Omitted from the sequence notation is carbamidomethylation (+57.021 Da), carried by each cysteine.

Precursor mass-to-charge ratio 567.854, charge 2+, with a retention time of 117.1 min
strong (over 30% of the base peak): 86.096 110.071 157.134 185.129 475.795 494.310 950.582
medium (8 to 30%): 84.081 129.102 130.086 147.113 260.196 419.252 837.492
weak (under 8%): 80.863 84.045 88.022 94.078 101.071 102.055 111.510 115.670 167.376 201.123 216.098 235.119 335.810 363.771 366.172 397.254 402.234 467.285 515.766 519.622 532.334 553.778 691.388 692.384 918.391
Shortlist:
- ALLSQKPHLK [low, 50%]
- AILSQKPHLK [low, 50%]
Mass alone cannot separate the I and L versions.
Precursor neutral mass: 1133.693 Da
Peak identities, taking the likeliest candidate:
imm Q-17	84.05
imm K-17	84.08
imm L/I	86.10
imm Q	101.07
imm H	110.07
y1-18	129.10
y1-17	130.09
y1	147.11
a2	157.13
b2	185.13
internal-LS	201.12
internal-SQ	216.10
internal-PH	235.12
y2	260.20
y3	397.25
y7^2	419.25
y8-17^2	467.29
y8^2	475.80
y4	494.31
y9^2	532.33
y7	837.49
y8	950.58

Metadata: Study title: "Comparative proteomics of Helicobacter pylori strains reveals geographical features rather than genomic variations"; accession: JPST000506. Recorded for this sample: organism: Helicobacter pylori. Cleavage enzyme: trypsin.